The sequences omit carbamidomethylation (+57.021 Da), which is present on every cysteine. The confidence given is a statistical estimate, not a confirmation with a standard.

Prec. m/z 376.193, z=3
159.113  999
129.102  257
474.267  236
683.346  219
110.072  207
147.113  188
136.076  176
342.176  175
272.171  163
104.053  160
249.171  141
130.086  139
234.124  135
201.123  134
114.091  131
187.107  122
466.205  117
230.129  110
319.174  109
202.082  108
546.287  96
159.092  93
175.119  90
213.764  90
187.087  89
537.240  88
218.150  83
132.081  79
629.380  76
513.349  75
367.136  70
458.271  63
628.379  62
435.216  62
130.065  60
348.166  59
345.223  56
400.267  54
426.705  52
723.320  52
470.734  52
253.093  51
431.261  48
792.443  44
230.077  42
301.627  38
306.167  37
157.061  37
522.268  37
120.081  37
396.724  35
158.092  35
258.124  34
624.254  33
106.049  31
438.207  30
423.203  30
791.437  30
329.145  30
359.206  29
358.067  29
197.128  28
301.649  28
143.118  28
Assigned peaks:
y1+ +K 147.113
y2+ +A 218.150
y3++ +V 159.113
y4+ +N 431.261
y5+ +D 546.287
y6+ +H 683.346
y6++ 342.176
y7++ +W 435.216
y8++ +A 470.734
b2+ +SV 187.107
y1-H2O+ 129.102
y1-NH3+ 130.086
y2-NH3+ 201.123
y7-NH3++ 426.705
int DN-CO 202.082
int DN 230.077
int AW-CO 230.129
int HD 253.093
int AW 258.124
int DNV 329.145
int HDN 367.136
int HDNV 466.205
imm(H) 110.072
imm(W) 159.092
Candidate: SVAWHDNVAK [very high]
Modifications: none
Molecular formula: C50H75N15O15
Theoretical neutral mass: 1125.5567 Da
Share of listed intensity explained: 55%
Bonds covered: 8 of 9
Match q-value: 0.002
Measured neutral mass: 1125.557 Da
Order not fixed by the main ion series: S1-V2

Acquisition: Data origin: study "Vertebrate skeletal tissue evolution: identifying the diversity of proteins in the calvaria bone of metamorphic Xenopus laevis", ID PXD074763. The origin of the sample is Xenopus laevis. Conditions of this sample: material: calvaria bone (frontoparietal); time: stage NF60 (metamorphic tadpole). Cleavage enzyme: trypsin. Instrument: Q Exactive HF-X; fragmentation: HCD.